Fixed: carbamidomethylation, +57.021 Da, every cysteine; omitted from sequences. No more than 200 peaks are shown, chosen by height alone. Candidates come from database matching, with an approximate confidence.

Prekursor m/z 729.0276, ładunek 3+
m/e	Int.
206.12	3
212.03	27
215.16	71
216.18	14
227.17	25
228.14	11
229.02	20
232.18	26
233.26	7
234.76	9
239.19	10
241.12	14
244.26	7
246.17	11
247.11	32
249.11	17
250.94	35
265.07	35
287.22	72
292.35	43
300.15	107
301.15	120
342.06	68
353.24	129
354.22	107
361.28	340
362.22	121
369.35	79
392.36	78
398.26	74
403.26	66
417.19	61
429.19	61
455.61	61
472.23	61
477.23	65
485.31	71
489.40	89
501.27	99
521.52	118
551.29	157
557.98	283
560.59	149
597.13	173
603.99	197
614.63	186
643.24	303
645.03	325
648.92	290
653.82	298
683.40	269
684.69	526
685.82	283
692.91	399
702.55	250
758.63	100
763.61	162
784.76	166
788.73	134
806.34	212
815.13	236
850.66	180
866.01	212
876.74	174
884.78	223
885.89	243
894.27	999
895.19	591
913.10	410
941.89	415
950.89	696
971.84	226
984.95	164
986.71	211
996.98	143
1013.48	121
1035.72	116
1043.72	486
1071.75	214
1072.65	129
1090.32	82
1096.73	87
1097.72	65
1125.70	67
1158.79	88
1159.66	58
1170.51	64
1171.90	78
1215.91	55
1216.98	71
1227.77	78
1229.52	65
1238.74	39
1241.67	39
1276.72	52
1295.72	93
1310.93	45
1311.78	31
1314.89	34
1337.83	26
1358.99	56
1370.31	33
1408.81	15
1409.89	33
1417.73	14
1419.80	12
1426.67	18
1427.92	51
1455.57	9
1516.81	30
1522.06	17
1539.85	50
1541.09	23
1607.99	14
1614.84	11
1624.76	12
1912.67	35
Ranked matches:
1) VNALSASFVHSPVGEN[+0.9840]VDWR	90%
Mods: deamidation on N16
Mass error: +0.5 ppm
Intensity explained: 34%
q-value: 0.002
Assigned peaks: 894.27 y16++, 950.89 y17++, 1043.72 y19++, 941.89 y17-H2O++, 913.10 b18++, 361.28 y2, 643.24 b7, 648.92 y11++, 885.89 y16-NH3++ or y16-H2O++, 806.34 b16++ or y14-H2O++, 986.71 y18++, 850.66 y15++, 996.98 b19-H2O++, 362.22 y2 iso1, 398.26 b4, 485.31 b5

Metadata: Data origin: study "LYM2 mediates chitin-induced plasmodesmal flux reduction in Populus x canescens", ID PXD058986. The sample comes from Populus tremula x Populus alba. The study asks whether poplar LYM2 paralogs and PcLYM2-2 splice variants are made as proteins and bind chitin. Leaf protein extracts of soil-grown grey poplar were enriched on chitin magnetic beads, and the pull-downs were separated by SDS-PAGE, digested in-gel and analysed by LC-MS/MS; there is no control group. Leaf extract chitin magnetic-bead pull-down, SDS-PAGE, excised gel region in-gel trypsin digest, C18 stage tip; nanoLC on Acclaim PepMap RSLC, Orbitrap Velos Pro, data-dependent top15 CID in ion trap (MaxQuant peak lists). Sample conditions: strain: INRA 717-1B4; material: leaf; extract: chitin bead affinity pull-down, SDS-PAGE gel slice in-gel tryptic digest. Protein cleavage by trypsin. The measurements were made on LTQ Orbitrap Velos. Fragment masses are of low resolution, good to about 0.5 m/z.